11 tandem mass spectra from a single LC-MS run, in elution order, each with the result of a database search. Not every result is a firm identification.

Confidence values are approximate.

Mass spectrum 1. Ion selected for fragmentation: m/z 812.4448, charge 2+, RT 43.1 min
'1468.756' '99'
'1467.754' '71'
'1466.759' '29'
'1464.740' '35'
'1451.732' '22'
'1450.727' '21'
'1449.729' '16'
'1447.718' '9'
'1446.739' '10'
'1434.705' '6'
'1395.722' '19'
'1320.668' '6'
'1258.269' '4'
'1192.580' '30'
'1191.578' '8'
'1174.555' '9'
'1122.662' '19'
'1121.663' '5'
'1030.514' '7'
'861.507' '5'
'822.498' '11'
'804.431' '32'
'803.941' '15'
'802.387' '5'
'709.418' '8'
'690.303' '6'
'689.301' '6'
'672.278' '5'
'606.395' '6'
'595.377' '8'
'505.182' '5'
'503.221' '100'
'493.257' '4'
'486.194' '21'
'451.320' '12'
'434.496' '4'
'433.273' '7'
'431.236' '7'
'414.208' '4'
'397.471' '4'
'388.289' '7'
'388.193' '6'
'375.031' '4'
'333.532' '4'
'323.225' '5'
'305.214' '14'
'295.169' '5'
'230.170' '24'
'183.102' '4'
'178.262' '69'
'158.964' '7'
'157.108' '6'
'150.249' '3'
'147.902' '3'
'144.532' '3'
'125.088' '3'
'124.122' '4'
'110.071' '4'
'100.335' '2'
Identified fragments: tag ion 305.214; b4 388.193; y1 451.320; b5-NH3 486.194; b5 503.221; y3 595.377; b6-NH3 672.278; b6 689.301; y4 709.418; b7 802.387; precursor-NH3++ 803.941; y5 822.498; y7 1121.663
Proposed sequence: RSGSDWILNGSK[+304.2071] (prob. 0.99)
Formula: C64[13C]7H115N19[15N]2O22 | Matched intensity: 25%

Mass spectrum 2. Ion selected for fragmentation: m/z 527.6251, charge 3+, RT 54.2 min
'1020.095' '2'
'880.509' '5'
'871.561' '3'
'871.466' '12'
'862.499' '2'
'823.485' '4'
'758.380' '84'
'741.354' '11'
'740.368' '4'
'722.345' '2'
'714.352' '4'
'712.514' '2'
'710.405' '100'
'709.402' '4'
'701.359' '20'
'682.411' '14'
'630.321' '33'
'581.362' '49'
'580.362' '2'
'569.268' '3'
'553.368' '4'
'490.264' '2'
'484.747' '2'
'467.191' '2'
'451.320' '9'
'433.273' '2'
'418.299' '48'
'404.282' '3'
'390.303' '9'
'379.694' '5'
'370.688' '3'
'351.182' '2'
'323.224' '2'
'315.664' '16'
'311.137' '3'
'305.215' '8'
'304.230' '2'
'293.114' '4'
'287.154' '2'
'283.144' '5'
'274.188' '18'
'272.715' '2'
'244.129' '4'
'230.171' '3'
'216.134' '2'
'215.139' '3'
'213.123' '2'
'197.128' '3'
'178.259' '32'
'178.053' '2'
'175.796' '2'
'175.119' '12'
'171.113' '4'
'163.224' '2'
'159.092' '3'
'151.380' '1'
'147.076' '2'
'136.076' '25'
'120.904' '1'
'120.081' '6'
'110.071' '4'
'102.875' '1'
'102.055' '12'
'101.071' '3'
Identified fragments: imm E 102.055; imm Y 136.076; int. IG 171.113; y1 175.119; y2 274.188; y5++ 287.154; int. YE 293.114; tag ion 305.215; y6++ 315.664; y7++ 351.182; y8-H2O++ 370.688; y8++ 379.694; a1 390.303; b1 418.299; y4 490.264; a2 553.368; b2 581.362; y6 630.321; a3 682.411; y7 701.359; b3 710.405; y8-H2O 740.368; y8-NH3 741.354; y8 758.380; b4 823.485; b5-H2O 862.499; y9 871.466; b5 880.509
Proposed sequence: [+304.2071]-LYEIGAGT[-18.0106]SEVR (prob. 0.80)

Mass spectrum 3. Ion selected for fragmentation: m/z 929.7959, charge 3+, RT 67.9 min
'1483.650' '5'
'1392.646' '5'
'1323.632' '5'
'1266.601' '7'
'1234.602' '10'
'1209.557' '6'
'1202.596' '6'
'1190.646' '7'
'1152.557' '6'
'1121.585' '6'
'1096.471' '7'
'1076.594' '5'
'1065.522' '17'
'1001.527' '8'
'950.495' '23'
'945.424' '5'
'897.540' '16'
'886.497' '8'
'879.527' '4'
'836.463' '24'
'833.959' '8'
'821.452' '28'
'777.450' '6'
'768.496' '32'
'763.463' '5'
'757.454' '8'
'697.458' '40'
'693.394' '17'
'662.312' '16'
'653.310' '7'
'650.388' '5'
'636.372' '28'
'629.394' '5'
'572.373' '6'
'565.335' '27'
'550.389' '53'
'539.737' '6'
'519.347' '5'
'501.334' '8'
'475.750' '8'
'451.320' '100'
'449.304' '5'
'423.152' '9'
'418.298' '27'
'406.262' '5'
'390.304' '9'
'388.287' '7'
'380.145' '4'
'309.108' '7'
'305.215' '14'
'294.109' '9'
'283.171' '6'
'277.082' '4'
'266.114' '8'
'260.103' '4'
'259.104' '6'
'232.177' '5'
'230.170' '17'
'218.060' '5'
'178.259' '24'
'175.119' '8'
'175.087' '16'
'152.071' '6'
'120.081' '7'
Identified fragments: y1 175.119; tag ion 305.215; b1 406.262; b6++ 475.750; b6 950.495; b7 1065.522; b8 1152.557
Proposed sequence: [+304.2071]-TDRGTDDSPK[+304.2071]NSQ[+0.9840]EDLQDR isolated at M+1 (prob. 0.15); or [+304.2071]-TDRGTDDSPK[+304.2071]NSQEDLQ[+0.9840]DR isolated at M+1 (prob. 0.10); or [+304.2071]-TDRGTDDSPK[+304.2071]N[+0.9840]SQEDLQDR isolated at M+1 (prob. 0.10)

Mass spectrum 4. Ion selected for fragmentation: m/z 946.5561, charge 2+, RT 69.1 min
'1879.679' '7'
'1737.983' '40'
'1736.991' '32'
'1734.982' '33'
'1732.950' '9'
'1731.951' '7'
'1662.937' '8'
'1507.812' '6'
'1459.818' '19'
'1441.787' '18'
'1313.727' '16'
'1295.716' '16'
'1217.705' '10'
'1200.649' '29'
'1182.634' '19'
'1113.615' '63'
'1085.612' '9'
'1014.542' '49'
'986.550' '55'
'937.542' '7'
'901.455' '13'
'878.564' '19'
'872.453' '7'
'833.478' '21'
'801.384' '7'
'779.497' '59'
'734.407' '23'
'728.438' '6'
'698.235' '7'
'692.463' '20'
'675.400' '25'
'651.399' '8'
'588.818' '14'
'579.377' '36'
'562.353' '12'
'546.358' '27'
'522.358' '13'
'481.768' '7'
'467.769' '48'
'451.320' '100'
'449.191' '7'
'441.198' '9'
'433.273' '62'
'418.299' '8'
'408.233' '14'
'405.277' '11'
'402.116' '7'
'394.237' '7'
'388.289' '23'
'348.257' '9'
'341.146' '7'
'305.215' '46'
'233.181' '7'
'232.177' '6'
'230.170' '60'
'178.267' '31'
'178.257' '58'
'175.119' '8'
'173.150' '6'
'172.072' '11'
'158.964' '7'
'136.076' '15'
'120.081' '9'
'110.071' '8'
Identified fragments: tag ion 305.215; a1 405.277; b1 433.273; y1 451.320; b2 546.358; y2-NH3 562.353; y2 579.377; b3 675.400; y3 692.463; y4 779.497; y5 878.564; b5 901.455; precursor-H2O++ 937.542; a6 986.550; b6 1014.542; a7 1085.612; b7 1113.615; b8-H2O 1182.634; b8 1200.649; y8 1217.705; b9-H2O 1295.716; b9 1313.727; b10 1441.787
Proposed sequence: [+304.2071]-QLED[-18.0106]ELVSLQK[+304.2071] (prob. 0.50); or [+304.2071]-QLEDE[-18.0106]LVSLQK[+304.2071] (prob. 0.35)

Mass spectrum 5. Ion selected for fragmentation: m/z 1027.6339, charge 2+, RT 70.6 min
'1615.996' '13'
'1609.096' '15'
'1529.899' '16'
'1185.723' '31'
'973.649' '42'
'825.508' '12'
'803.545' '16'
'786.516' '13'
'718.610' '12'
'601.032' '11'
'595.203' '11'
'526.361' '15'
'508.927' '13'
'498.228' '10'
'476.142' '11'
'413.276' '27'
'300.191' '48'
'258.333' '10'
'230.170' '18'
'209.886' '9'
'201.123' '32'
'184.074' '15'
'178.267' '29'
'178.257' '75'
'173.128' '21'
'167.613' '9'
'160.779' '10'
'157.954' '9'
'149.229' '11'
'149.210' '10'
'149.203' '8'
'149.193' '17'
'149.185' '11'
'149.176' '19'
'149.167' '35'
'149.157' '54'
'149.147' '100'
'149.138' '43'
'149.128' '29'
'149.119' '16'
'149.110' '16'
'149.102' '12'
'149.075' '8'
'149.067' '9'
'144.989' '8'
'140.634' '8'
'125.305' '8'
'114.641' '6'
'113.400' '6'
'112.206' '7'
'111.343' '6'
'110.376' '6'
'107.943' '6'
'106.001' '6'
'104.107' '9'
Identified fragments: a2 173.128; b2 201.123; b3 300.191; b4 413.276; b5 526.361; y4-NH3 786.516; y4 803.545; y6 973.649; y8 1185.723
Proposed sequence: TVVILIETPDGIPVK[+304.2071]R (prob. 0.90)
Formula: C88[13C]7H165N21[15N]2O26 | Matched intensity: 24%

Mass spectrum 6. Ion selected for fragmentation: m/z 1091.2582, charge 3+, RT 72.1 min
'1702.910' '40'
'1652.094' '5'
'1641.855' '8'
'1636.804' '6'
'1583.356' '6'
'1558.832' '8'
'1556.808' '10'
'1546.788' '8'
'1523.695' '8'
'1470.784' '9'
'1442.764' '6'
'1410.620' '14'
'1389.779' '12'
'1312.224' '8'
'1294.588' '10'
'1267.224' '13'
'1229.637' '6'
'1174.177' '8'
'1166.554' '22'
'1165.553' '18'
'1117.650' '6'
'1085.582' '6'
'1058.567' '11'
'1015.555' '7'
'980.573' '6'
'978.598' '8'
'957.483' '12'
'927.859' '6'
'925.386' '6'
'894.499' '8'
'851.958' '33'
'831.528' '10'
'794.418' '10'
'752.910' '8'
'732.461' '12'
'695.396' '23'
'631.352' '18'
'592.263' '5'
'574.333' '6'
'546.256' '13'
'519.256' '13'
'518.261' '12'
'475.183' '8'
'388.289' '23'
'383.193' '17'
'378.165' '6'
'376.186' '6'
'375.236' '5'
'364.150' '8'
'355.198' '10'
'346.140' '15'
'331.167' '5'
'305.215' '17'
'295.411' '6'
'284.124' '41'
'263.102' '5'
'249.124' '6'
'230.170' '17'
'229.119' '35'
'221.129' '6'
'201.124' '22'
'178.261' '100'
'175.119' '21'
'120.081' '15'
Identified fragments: imm F 120.081; y1 175.119; a2 201.124; b2 229.119; tag ion 305.215; int. FDT-H2O 346.140; int. FDT 364.150; y3 375.236; b3 376.186; y5 574.333; b5 592.263; y6 631.352; y9++ 695.396; int. GELK[+304.2071] 732.461; y10++ 752.910; y7 794.418; y12++ 851.958; b8 925.386; y8 957.483; precursor-NH3+++ 1085.582; y14++ 1117.650; y15++ 1174.177; y17++ 1267.224; y9 1389.779; b10 1470.784; y12 1702.910
Proposed sequence: VEFDTFGELK[+304.2071]VPTDK[+304.2071]YYGAQTVR (prob. 0.99)
Formula: C138[13C]14H233N31[15N]4O44 | Matched intensity: 43%

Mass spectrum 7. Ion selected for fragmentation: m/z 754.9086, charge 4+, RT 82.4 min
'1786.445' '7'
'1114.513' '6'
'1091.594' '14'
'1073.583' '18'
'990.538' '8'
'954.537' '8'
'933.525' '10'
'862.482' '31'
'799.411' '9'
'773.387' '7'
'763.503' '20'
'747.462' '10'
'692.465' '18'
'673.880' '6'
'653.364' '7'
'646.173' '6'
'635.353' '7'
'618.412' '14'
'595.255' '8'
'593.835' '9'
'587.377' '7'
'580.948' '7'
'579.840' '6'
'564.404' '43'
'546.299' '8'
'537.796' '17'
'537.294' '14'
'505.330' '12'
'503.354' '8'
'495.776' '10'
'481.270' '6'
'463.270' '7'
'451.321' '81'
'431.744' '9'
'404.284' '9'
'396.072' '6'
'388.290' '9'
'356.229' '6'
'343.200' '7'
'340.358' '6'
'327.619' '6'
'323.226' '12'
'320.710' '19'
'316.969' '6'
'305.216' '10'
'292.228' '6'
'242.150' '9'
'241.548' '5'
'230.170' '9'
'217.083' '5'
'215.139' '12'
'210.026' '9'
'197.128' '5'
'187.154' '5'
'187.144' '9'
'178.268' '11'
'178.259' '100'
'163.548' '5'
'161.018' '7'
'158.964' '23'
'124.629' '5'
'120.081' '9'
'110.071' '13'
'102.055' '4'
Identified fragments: imm E 102.055; tag ion 305.216; int. TLQ 343.200; b1 404.284; y1 451.321; b2 505.330; y2 564.404; b3 618.412; y3 692.465; b4 747.462; y4 763.503; y12++ 799.411; b5 862.482; b6 933.525; b7 990.538; b8-H2O 1073.583; b8 1091.594
Proposed sequence: [+304.2071]-VTLEDAGTITLQVGSC[+57.0215]SSEAQLK[+304.2071] isolated at M+1 (prob. 0.80); or [+304.2071]-VTLEDAGTITLQ[+0.9840]VGSC[+57.0215]SSEAQLK[+304.2071] (prob. 0.20)

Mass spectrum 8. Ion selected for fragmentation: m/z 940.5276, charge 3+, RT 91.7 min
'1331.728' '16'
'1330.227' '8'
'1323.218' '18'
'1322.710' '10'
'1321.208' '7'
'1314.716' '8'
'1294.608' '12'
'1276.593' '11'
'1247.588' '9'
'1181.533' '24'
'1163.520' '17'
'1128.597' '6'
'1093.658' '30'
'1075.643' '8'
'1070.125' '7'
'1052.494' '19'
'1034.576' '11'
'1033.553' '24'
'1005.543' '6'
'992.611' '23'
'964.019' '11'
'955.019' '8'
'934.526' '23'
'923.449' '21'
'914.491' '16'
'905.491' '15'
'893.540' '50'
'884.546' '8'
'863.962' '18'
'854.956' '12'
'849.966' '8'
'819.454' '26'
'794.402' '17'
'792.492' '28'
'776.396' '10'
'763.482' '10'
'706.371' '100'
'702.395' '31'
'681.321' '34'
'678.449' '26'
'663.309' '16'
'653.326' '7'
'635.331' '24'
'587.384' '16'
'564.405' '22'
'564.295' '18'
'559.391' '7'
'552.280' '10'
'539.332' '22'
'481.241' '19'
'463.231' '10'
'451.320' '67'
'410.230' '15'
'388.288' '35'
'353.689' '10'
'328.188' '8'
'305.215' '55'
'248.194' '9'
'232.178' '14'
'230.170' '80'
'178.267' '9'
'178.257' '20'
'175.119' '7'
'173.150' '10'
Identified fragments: tag ion 305.215; y1 451.320; b2 552.280; y2 564.405; a3 653.326; b3-H2O 663.309; y3 678.449; b3 681.321; y8++ 763.482; b4-H2O 776.396; y4 792.492; b4 794.402; b9-H2O++ 854.956; b9++ 863.962; y10++ 884.546; y5 893.540; b10-H2O++ 905.491; b10++ 914.491; b5 923.449; precursor-H2O+++ 934.526; b11-H2O++ 955.019; b11++ 964.019; y6 992.611; b12-H2O++ 1005.543; b6 1052.494; y13++ 1070.125; y7-H2O 1075.643; y7 1093.658; b14++ 1128.597; b7-H2O 1163.520; b7 1181.533; b8 1294.608
Proposed sequence: [+304.2071]-C[+57.0215]SELEEELK[+304.2071]TVTNNLK[+304.2071] (prob. 0.75)

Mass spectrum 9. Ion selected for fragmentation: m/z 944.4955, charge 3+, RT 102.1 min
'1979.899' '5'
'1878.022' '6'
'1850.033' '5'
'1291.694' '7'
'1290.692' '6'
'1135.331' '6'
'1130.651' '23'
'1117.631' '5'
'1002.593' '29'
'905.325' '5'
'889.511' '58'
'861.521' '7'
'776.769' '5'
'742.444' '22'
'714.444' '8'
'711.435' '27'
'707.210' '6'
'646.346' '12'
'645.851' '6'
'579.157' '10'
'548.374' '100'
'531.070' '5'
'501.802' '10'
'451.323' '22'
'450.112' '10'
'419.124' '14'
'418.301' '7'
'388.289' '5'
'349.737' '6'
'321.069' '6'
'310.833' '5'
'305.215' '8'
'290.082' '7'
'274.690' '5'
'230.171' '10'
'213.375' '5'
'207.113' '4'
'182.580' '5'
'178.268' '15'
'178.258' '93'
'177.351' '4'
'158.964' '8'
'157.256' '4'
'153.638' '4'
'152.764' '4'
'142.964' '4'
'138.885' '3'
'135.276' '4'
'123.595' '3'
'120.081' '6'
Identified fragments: imm F 120.081; y2++ 274.690; int. C[+57.0215]E 290.082; tag ion 305.215; int. C[+57.0215]C[+57.0215] 321.069; b1 418.301; int. C[+57.0215]EE 419.124; int. C[+57.0215]C[+57.0215]E 450.112; y1 451.323; y2 548.374; int. C[+57.0215]C[+57.0215]EE 579.157; y3 711.435; a5 714.444; b5 742.444; a6 861.521; b6 889.511; b7 1002.593; b8 1130.651; b9 1290.692; b9 13C 1291.694
Proposed sequence: [+304.2071]-LGD[-18.0106]GLFLQC[+57.0215]C[+57.0215]EEVAELYPK[+304.2071] (prob. 0.85)
Formula: C115[13C]14H201N25[15N]4O37S2 | Matched intensity: 59%

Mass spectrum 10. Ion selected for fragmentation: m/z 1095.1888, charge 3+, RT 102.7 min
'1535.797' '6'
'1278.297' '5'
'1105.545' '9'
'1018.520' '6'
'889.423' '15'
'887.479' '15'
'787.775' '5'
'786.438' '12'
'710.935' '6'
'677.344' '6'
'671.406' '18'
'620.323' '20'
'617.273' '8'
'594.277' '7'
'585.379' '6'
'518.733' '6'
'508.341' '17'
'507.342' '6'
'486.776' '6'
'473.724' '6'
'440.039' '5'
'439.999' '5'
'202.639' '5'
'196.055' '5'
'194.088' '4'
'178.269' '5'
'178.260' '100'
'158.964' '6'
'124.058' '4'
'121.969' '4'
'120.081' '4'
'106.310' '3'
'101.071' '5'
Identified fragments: imm Q 101.071; imm F 120.081; y2 508.341; b3 620.323; y3 671.406; b4 677.344; y4 786.438; y5 887.479; b6 889.423; y6 1018.520; y7 1105.545
Proposed sequence: [+304.2071]-Q[+0.9840]ADGPDM[+15.9949]QSLFTQYFQSMTDYGK[+304.2071] (prob. 0.85)
Formula: C132[13C]14H217N29[15N]4O48S2 | Matched intensity: 38%

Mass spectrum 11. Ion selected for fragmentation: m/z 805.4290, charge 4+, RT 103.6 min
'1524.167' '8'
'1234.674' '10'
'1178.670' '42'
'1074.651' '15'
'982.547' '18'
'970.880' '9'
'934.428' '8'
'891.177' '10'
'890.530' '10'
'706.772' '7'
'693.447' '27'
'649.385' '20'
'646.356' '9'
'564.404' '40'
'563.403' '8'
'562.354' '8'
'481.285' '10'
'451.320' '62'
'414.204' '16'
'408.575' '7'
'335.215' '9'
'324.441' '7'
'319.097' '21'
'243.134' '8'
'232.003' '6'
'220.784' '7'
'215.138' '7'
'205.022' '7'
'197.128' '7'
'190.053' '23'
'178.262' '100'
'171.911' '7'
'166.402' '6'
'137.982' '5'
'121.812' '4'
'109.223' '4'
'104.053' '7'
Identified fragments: imm M 104.053; y1 451.320; b6++ 481.285; y2 564.404; b9++ 646.356; b3 649.385; y3 693.447; b5 890.530; b7 1074.651; b8 1234.674
Proposed sequence: TK[+304.2071]DLQAIC[+57.0215]GLSC[+57.0215]DELSSMVLELK[+304.2071] (prob. 0.90)
Formula: C125[13C]14H238N30[15N]4O45S3 | Matched intensity: 36%

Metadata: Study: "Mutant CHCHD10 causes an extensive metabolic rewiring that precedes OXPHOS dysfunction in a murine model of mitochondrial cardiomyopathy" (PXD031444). Taxonomy: Mus musculus. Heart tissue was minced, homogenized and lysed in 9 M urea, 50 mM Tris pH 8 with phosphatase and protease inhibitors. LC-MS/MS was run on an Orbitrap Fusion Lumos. Sample conditions: material: heart. Digestion enzyme: trypsin. The mass spectrometer used was Orbitrap Fusion Lumos, with HCD as the fragmentation method.